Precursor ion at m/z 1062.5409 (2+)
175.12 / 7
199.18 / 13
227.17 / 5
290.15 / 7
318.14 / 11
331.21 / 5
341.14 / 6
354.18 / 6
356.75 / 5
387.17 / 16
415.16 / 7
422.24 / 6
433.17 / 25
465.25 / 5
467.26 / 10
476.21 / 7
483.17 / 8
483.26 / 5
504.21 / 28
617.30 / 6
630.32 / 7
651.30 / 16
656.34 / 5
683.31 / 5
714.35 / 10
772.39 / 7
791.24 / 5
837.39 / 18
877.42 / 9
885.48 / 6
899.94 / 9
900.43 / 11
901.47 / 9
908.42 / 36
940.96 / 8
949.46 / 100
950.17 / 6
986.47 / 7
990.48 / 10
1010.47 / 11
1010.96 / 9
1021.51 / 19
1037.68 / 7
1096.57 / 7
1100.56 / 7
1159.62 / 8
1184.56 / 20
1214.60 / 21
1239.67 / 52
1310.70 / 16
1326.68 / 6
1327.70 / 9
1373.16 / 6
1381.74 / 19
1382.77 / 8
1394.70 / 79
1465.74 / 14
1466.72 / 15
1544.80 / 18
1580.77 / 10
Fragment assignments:
175.12,y1 +R
651.30,y6
837.39,y7 +W
908.42,y8 +A
1021.51,y9 +I
1184.56,y10 +Y
1394.70,y12 +PI
1465.74,y13 +A
1580.77,y14 +D
949.46,y17²⁺ +PGY
227.17,b2 +LI
199.18,a2
318.14,internal-PGY
433.17,internal-PGYD
504.21,internal-PGYDA
Best candidate: LIPGYDAPIYIAWSSTSNR
Conf.: confident
Modifications: none
Chemical formula: C98H146N24O29
Precursor error: -0.7 ppm
Matched intensity: 48%
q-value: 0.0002
Residues whose order the peaks leave open: P3-Y5, P8-I9, S14-N18

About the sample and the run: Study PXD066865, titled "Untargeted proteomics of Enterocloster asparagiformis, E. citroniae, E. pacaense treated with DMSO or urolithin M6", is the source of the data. Sample details: material: cell lysate; treatment: vehicle (DMSO); time: 4 h. The proteins were cleaved with trypsin. Acquired on Orbitrap Fusion.